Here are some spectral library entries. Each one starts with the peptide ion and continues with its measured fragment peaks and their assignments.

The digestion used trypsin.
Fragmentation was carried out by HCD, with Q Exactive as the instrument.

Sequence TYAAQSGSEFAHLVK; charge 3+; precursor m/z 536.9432
(110.072,0.10) <imm. H>; (115.087,0.08) <int AA-CO>; (120.081,0.08) <imm. F>;
(129.103,0.14) <y1-H2O>; (130.087,0.06) <y1-NH3>; (133.061,0.30);
(136.076,0.27) <imm. Y>; (143.081,0.10) <int AA>; (147.113,0.14) <y1>;
(167.056,0.12); (169.134,0.05); (171.077,0.04);
(183.077,0.05); (185.165,0.12); (187.144,0.05);
(192.102,0.06); (193.097,0.06); (197.128,0.05);
(199.072,0.04); (200.103,0.09) <int AQ>; (207.113,0.04) <int YA-CO>;
(215.138,0.05); (235.109,0.05) <int YA>; (237.123,1.00) <a2>;
(246.147,0.06); (246.178,0.06) <y2>; (265.118,0.21) <b2>;
(271.139,0.05) <int AAQ>; (281.052,0.04); (299.062,0.39);
(300.062,0.40); (301.059,0.08); (336.154,0.08) <b3>;
(359.029,0.04); (359.265,0.05) <y3>; (360.030,0.05);
(405.253,0.04); (415.039,0.05); (416.038,0.18);
(447.796,0.07); (496.325,0.07) <y4>; (557.367,0.06);
(558.368,0.06); (567.363,0.06) <y5>; (592.805,0.08) <y11-H2O++>;
(593.302,0.11) <y11-NH3++>; (662.336,0.15); (714.432,0.09) <y6>;
(725.462,0.05); (726.459,0.11); (736.233,0.06);
(761.406,0.08); (780.272,0.05); (783.483,0.04);
(808.494,0.08); (809.495,0.20); (826.497,0.04);
(827.508,0.15); (829.384,0.04); (843.473,0.04) <y7>;
(930.500,0.05) <y8>; (940.593,0.04); (987.528,0.10) <y9>;
(1074.559,0.18) <y10>
Estimated probability: 99%

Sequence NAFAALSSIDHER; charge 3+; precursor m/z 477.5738
(110.072,0.10) <imm. H>; (113.071,0.13); (115.087,0.06) <int AA-CO>;
(120.081,1.00) <imm. F>; (127.087,0.05); (129.103,0.18);
(130.065,0.05); (136.076,0.08); (141.066,0.20);
(141.103,0.05); (143.082,0.08) <int AA>; (147.113,0.05);
(157.098,0.07); (157.134,0.14) <int AL-CO>; (158.093,0.60) <a2>;
(159.094,0.06) <a2 isotope>; (166.087,0.05); (169.097,0.07);
(173.129,0.10) <int LS-CO>; (175.119,0.18) <y1>; (183.150,0.20);
(185.128,0.08) <int AL>; (186.087,0.29) <b2>; (187.108,0.65);
(191.118,0.26) <int AF-CO>; (199.181,0.16); (201.124,0.10) <int LS>;
(211.144,0.09); (215.102,0.19); (219.113,0.32) <int AF>;
(227.175,0.18); (229.097,0.06); (233.165,0.12);
(245.130,0.05); (256.166,0.05) <int AAL>; (267.134,0.08);
(274.119,0.08); (290.149,0.30) <int AFA>; (304.164,0.06) <y2>;
(312.191,0.06); (316.131,0.05) <b3-NH3>; (333.157,0.10) <b3>;
(371.175,0.05); (378.684,0.07) <y6++>; (390.229,0.15);
(422.234,0.36); (423.230,0.06); (427.686,0.05);
(441.222,0.37) <y3>; (463.764,0.06); (495.762,0.15);
(514.261,0.11) <y9++>; (549.780,0.08) <y10++>; (556.250,0.26) <y4>;
(669.334,0.14) <y5>; (734.372,0.07); (746.394,0.08);
(752.399,0.06); (756.366,0.21) <y6>; (779.449,0.13);
(825.380,0.07) <y7-H2O>; (843.400,0.62) <y7>; (956.487,0.14) <y8>;
(1027.516,0.13) <y9>
Estimated probability: 99%

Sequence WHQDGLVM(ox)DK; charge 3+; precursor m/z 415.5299
(110.072,0.14) <imm. H>; (115.087,0.05); (119.086,0.05);
(120.082,0.10); (127.087,0.04); (129.102,0.45) <y1-H2O>;
(130.066,0.05); (130.086,0.07) <y1-NH3>; (131.118,0.04);
(132.081,0.05); (136.076,0.08); (143.118,0.18);
(147.113,0.19) <y1>; (159.092,0.10) <imm. W>; (166.086,0.09);
(169.134,0.33); (170.060,0.08); (171.113,0.13);
(175.119,0.09); (183.112,0.04); (187.108,0.05);
(197.129,0.34); (200.143,0.05); (201.123,0.07);
(217.987,0.08); (221.127,0.04); (223.155,0.06);
(227.103,0.07); (227.972,0.08); (229.155,0.14);
(230.150,0.07); (242.150,0.04); (251.112,0.07);
(251.150,0.08); (260.198,0.05); (262.140,0.14) <y2>;
(271.963,0.06); (289.972,0.09); (292.024,0.04);
(299.107,0.06); (300.065,0.05); (307.120,0.05);
(310.213,0.07); (324.146,0.13) <b2>; (326.966,0.07);
(344.976,1.00); (345.178,0.14) <y3-CH4SO>; (346.116,0.06);
(355.123,0.16); (361.993,0.04); (369.961,0.05);
(370.127,0.04); (387.973,0.40); (409.177,0.24) <y3>;
(433.048,0.05); (444.245,0.18) <y4-CH4SO>; (456.290,0.04);
(508.243,0.32) <y4>; (581.291,0.05); (607.227,0.09) <b5-NH3>;
(624.249,0.15) <b5>; (635.324,0.36); (734.396,0.15);
(737.336,0.05) <b6>
Estimated probability: 99%

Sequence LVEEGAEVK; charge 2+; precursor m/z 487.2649
(110.072,0.03); (120.081,0.02); (127.087,0.02);
(129.066,0.03) <int GA>; (129.102,0.12) <y1-H2O>; (130.087,0.04) <y1-NH3>;
(136.076,0.05); (147.113,0.06) <y1>; (175.119,0.03);
(185.165,1.00) <a2>; (201.086,0.03) <int AE>; (201.124,0.06) <int VE-CO>;
(207.546,0.02); (207.570,0.03); (213.087,0.02);
(213.160,0.24) <b2>; (229.119,0.04) <int VE>; (241.083,0.05) <int EE-H2O>;
(242.187,0.03); (246.181,0.17) <y2>; (258.109,0.09) <int EGA>;
(259.092,0.03) <int EE>; (298.104,0.05); (301.977,0.02);
(316.117,0.02); (330.176,0.02); (341.145,0.05);
(342.203,0.02) <b3>; (357.214,0.06) <y3-H2O>; (369.140,0.12);
(375.224,0.07) <y3>; (387.154,0.06) <int EEGA>; (441.203,0.02);
(446.267,0.02); (458.224,0.03); (482.520,0.02);
(498.182,0.07); (499.193,0.03); (503.282,0.18) <y5>;
(516.194,0.06); (587.272,0.02); (597.255,0.02);
(614.315,0.03) <y6-H2O>; (615.263,0.05); (632.327,0.15) <y6>;
(644.311,0.02); (743.357,0.17) <y7-H2O>; (744.352,0.08);
(761.368,0.56) <y7>; (860.437,0.13) <y8>
Estimated probability: 99%

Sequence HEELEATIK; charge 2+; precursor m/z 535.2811
(110.072,1.00) <imm. H>; (120.081,0.03); (129.102,0.45) <y1-H2O>;
(130.086,0.32) <y1-NH3>; (136.076,0.05); (138.066,0.06);
(147.113,0.51) <y1>; (149.045,0.09); (152.056,0.03);
(155.081,0.03); (167.055,0.10); (175.119,0.04);
(215.139,0.03) <int TI>; (221.103,0.05); (223.064,0.03);
(233.165,0.16); (239.097,0.03); (239.116,0.17) <a2>;
(240.134,0.04); (243.134,0.05) <int EL>; (247.111,0.03);
(249.098,0.11) <b2-H2O>; (258.145,0.22); (260.196,0.15) <y2>;
(261.160,0.12); (267.109,0.36) <b2>; (276.155,0.22);
(281.051,0.07); (299.061,0.58); (344.976,0.06);
(354.167,0.04) <int EEL-H2O>; (355.163,0.03) <b6++>; (359.028,0.09);
(361.244,0.08) <y3>; (372.177,0.03) <int EEL>; (378.142,0.09) <b3-H2O>;
(382.682,0.03); (389.237,0.03); (390.203,0.05);
(396.152,0.09) <b3>; (397.207,0.03); (414.270,0.03) <y4-H2O>;
(415.036,0.18); (432.279,0.11) <y4>; (439.222,0.04);
(456.292,0.04); (481.240,0.03) <a4>; (509.233,0.13) <b4>;
(526.257,0.09); (561.323,0.04) <y5>; (610.283,0.04) <a5>;
(638.278,0.21) <b5>; (655.295,0.04); (674.403,0.05) <y6>;
(681.320,0.05) <a6>; (709.317,0.23) <b6>; (766.336,0.04);
(785.437,0.05) <y7-H2O>; (792.353,0.30) <b7-H2O>; (803.452,0.18) <y7>;
(810.363,0.17) <b7>; (905.436,0.03) <b8-H2O>; (914.484,0.04) <y8-H2O>;
(932.493,0.24) <y8>
Estimated probability: 99%